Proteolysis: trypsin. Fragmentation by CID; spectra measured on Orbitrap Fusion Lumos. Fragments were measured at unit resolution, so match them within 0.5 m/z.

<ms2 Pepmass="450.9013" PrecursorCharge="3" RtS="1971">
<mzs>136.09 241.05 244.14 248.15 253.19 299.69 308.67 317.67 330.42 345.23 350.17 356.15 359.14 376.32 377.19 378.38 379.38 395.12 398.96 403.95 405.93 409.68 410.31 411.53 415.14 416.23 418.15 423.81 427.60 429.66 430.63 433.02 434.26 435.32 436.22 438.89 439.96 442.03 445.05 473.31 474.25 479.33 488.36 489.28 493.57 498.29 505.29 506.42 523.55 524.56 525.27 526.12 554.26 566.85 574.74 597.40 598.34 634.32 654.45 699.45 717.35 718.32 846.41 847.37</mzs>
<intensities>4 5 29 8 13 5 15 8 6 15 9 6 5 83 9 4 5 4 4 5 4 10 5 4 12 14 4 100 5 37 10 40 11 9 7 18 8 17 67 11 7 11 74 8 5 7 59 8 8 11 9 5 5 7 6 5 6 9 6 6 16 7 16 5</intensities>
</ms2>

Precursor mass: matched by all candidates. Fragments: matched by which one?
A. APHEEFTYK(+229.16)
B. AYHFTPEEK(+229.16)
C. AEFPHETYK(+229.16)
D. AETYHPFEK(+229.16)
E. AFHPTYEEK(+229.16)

Choose E, AFHPTYEEK(+229.16). b and y ions matched: 5 for A, 10 for B, 4 for C, 9 for D and 15 for E.

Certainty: near certain, 99%
Ion assignments: imm(Y) = 136.09; y_2++ = 253.19; y_3++ = 317.67; b_6-H2O++ = 350.17; b_3+ = 356.15; y_1+ = 376.32; y_1+ isotope = 377.19; b_7++ = 423.81; prec-H2O+++ = 445.05; b_8-H2O++ = 479.33; b_8++ = 488.36; y_6++ = 498.29; y_2+ = 505.29; y_2+ isotope = 506.42; b_5+ = 554.26; y_7++ = 566.85; y_3+ = 634.32; b_6+ = 717.35; b_6+ isotope = 718.32; b_7+ = 846.41; b_7+ isotope = 847.37